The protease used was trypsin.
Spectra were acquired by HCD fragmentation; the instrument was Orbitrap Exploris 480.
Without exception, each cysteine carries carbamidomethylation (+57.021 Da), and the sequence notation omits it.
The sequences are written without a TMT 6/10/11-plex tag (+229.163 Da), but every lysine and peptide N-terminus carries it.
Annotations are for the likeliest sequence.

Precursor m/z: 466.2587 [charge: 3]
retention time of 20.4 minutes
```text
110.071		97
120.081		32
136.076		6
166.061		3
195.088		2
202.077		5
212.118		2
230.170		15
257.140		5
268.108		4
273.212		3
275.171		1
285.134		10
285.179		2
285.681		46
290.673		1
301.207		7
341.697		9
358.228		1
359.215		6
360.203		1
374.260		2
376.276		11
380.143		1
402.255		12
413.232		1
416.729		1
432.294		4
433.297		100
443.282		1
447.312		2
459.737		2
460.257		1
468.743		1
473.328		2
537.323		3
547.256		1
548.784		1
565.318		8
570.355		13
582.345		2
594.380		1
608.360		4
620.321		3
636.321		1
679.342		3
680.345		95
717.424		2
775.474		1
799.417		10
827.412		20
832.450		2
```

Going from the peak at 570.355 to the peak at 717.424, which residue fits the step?
With a residue mass of 147.068, phenylalanine (F) matches the gap of 147.069.

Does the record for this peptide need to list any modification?
The answer is no.

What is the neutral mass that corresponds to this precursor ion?
Subtract 1.00728 from the m/z and multiply the result by 3: 1395.754 Da.

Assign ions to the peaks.
376.276,y1
433.297,y2
570.355,y3
285.681,y3^2+
717.424,y4
359.215,y4^2+
832.450,y5
416.729,y5^2+
548.784,y7^2+
301.207,b1
402.255,b2
565.318,b3
680.345,b4
827.412,b5
273.212,a1
374.260,a2
537.323,a3
799.417,a5
460.257,p-H2O^3+
195.088,int HG
257.140,int FH-CO
285.134,int FH
380.143,int TYD
110.071,immonium H
120.081,immonium F
136.076,immonium Y
230.170,tag ion

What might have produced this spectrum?
ATYDFHGK (confidence 99%)

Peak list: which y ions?
y1, y2, y3, y4, y5 and y7.

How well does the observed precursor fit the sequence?
The calculated value is m/z 466.2590, and the resulting error is -0.7 ppm.

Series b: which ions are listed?
b1, b2, b3, b4 and b5.